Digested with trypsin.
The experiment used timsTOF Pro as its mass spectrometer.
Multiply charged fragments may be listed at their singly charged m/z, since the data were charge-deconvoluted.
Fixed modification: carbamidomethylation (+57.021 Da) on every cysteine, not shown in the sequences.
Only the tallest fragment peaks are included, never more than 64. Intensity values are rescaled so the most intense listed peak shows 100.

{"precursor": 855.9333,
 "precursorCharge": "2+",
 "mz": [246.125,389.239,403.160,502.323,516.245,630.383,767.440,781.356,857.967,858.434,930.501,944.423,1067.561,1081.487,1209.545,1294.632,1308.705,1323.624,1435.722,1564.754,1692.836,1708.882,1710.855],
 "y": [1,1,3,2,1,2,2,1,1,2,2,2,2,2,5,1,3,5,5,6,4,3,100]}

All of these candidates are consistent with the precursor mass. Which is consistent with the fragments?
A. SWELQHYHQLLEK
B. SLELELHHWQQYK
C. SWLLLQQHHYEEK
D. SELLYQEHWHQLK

A, peptide SWELQHYHQLLEK. Matched ions (b and y): 15 for A, 1 for B, 2 for C and 2 for D.

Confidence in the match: 0.99
Peak identities:
- 246.125: a2
- 389.239: y3
- 403.160: b3
- 502.323: y4
- 516.245: b4
- 630.383: y5
- 767.440: y6
- 781.356: b6
- 930.501: y7
- 944.423: b7
- 1067.561: y8
- 1081.487: b8
- 1209.545: b9
- 1308.705: y10
- 1435.722: b11
- 1564.754: b12
- 1710.855: parent